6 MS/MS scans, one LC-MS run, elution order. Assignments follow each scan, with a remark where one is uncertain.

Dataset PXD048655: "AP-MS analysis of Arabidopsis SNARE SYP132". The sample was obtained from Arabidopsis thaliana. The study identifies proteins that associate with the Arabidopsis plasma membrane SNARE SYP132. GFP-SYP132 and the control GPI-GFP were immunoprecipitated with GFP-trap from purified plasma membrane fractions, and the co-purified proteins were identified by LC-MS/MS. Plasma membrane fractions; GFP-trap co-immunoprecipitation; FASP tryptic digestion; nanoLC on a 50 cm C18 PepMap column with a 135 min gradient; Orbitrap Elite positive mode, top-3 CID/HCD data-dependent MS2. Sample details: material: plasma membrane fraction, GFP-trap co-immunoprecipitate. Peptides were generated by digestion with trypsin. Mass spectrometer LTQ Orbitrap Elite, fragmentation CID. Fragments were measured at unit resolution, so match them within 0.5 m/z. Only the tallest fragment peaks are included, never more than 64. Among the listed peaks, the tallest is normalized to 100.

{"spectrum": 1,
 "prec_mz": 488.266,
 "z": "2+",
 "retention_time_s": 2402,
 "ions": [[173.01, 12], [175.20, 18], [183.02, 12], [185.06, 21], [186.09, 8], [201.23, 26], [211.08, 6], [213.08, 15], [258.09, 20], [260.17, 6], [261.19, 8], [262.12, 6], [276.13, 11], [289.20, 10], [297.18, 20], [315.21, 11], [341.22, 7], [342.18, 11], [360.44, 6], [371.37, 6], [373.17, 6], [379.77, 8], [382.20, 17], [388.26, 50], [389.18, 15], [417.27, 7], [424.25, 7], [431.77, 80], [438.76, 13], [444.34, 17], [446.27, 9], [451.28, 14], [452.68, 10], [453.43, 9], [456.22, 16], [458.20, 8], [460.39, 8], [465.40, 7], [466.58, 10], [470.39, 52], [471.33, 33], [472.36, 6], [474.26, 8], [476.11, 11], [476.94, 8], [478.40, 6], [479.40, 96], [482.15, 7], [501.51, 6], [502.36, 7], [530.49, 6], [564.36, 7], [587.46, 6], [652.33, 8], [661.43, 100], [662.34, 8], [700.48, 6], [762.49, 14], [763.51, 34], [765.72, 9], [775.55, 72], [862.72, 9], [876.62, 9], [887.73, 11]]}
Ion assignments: y(5) = 661.43; precursor-H2O++ = 479.40; y(6) = 775.55; y(6)++ = 388.26; b(2) = 201.23; b(3)-H2O = 297.18; y(1) = 175.20; y(3) = 451.28; y(7)++ = 438.76; b(3) = 315.21; y(7) = 876.62; y(5) isotope = 662.34; y(4) = 564.36
Likeliest peptide: VTNPLFER [very likely, 90%]
Measured neutral mass: 974.517 Da
Residues whose order the peaks leave open: F6-E7

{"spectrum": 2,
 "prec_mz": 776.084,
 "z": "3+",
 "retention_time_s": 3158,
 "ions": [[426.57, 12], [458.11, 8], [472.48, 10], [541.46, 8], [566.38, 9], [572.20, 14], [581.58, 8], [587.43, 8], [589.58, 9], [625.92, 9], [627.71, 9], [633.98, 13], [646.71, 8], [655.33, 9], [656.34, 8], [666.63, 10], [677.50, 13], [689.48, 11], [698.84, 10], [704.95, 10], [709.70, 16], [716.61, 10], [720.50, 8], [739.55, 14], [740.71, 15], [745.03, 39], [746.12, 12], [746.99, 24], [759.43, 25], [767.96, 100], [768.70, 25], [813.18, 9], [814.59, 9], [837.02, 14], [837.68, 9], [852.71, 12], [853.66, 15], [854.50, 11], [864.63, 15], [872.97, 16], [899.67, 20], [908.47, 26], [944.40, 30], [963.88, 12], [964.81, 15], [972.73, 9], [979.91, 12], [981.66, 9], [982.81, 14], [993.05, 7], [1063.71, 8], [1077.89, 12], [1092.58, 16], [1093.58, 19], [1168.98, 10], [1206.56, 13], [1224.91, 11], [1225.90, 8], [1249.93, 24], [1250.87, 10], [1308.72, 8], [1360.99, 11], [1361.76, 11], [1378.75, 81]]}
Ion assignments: nothing assigned
Likeliest peptide: no reliable match
Measured neutral mass: 2325.230 Da

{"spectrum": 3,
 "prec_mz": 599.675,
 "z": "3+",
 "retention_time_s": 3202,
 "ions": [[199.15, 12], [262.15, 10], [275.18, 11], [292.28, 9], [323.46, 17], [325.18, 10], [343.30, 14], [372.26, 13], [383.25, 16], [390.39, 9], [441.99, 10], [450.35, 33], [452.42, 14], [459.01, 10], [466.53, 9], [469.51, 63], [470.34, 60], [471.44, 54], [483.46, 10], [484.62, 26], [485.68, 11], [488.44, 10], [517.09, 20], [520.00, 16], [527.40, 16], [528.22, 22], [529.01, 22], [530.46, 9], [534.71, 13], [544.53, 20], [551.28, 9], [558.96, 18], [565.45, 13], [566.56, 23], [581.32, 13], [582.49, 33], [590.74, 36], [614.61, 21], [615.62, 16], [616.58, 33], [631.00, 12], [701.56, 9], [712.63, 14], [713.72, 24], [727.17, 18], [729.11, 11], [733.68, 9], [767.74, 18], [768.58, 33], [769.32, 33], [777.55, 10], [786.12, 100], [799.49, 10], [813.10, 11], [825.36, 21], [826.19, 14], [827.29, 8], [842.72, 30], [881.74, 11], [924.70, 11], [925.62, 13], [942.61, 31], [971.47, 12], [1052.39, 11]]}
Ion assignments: nothing assigned
Likeliest peptide: unidentified
Measured neutral mass: 1796.003 Da

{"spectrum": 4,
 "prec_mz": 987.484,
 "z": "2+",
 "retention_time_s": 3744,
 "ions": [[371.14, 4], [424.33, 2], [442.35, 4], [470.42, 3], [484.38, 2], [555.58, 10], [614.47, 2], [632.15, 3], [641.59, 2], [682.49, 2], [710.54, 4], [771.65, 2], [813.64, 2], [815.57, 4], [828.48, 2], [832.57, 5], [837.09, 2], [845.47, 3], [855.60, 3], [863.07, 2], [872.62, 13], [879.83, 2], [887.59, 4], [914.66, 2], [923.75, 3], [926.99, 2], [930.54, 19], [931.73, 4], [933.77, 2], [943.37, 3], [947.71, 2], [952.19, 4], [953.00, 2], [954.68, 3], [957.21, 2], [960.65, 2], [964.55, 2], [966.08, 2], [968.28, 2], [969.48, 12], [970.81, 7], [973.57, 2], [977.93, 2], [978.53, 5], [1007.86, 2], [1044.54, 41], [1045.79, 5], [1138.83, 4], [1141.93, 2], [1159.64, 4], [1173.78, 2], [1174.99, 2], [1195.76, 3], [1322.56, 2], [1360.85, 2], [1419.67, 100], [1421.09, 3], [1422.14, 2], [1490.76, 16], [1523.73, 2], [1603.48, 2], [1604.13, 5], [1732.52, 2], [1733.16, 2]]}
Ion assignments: y(10) = 1419.67; y(7) = 1044.54; b(8) = 930.54; y(11) = 1490.76; b(5) = 555.58; precursor-H2O++ = 978.53; y(5) = 832.57; b(7) = 815.57; b(8) isotope = 931.73; y(8) = 1159.64; y(10)++ = 710.54; b(12) = 1523.73; y(9) = 1322.56; b(4) = 484.38; y(4) = 614.47
Likeliest peptide: LKELAPYDPDW(diox)YYIR [very likely, 90%]
Measured neutral mass: 1972.953 Da
Residues whose order the peaks leave open: L1-L4, P9-D10, Y13-R15

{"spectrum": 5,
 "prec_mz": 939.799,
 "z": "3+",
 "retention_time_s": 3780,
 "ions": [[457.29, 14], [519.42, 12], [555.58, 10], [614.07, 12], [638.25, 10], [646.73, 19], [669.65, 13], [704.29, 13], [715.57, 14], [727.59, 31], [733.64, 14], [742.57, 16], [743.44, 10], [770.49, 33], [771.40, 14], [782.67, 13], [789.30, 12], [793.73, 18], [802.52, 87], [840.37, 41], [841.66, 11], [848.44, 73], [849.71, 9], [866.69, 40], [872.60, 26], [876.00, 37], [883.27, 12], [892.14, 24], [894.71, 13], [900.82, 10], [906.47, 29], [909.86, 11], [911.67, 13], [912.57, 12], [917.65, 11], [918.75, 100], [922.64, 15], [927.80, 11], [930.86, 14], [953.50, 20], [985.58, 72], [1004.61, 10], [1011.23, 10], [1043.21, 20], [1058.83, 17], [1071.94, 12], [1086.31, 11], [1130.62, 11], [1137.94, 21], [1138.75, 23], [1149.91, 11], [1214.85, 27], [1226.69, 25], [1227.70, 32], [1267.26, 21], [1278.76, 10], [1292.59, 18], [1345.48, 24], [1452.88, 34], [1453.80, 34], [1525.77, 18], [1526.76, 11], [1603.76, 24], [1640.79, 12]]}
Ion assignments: y(14)++ = 802.52; b(8) = 848.44; y(17)++ = 985.58; y(15)++ = 866.69; b(16)-H2O++ = 876.00; y(24)++ = 1345.48; y(14) = 1603.76; y(22)++ = 1267.26; y(18)++ = 1043.21; y(11) = 1292.59; b(14) = 1525.77; y(19)+++ or b(7) = 733.64; y(12)++ = 704.29; y(7) = 789.30; b(15) = 1640.79; b(5) = 519.42; y(16)++ = 909.86; b(14) isotope = 1526.76; b(10) = 1086.31; y(20)++ = 1149.91
Likeliest peptide: KGVSFTIDC(triox)SKPVDDKIM(ox)EIASLEK [very likely, 90%]
Measured neutral mass: 2816.375 Da
Residues whose order the peaks leave open: G2-V3, S4-F5, T6-I7, P12-V13, K16-M18, E19-K25

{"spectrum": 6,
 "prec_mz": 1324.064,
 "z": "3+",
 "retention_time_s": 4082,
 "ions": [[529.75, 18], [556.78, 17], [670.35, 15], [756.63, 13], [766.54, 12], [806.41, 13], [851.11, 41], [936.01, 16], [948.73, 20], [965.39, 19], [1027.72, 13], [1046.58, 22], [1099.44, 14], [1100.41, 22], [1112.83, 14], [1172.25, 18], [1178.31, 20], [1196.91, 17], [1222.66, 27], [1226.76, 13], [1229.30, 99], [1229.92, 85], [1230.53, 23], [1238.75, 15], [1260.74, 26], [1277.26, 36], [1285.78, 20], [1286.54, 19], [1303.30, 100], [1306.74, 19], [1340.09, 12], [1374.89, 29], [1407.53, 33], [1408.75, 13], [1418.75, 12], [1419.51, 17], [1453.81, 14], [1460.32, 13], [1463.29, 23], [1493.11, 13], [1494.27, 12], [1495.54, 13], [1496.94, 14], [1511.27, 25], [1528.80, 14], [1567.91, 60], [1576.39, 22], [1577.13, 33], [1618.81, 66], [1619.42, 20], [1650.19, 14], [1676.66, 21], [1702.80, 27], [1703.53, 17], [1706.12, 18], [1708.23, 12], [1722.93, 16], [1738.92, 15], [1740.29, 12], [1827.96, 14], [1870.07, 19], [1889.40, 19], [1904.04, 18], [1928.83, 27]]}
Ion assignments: y(23)++ = 1229.30; y(27)++ = 1407.53; y(31)+++ = 1100.41; y(30)++ = 1576.39; y(24)++ or a(13) = 1285.78; y(16) = 1738.92; y(31)++ = 1650.19; b(35)++ = 1827.96
Likeliest peptide: AALTSLDM(ox)PLQGVSLPPPLADKVEPSKLQITTLPN(deam)GLK [likely, 65%]
Measured neutral mass: 3969.170 Da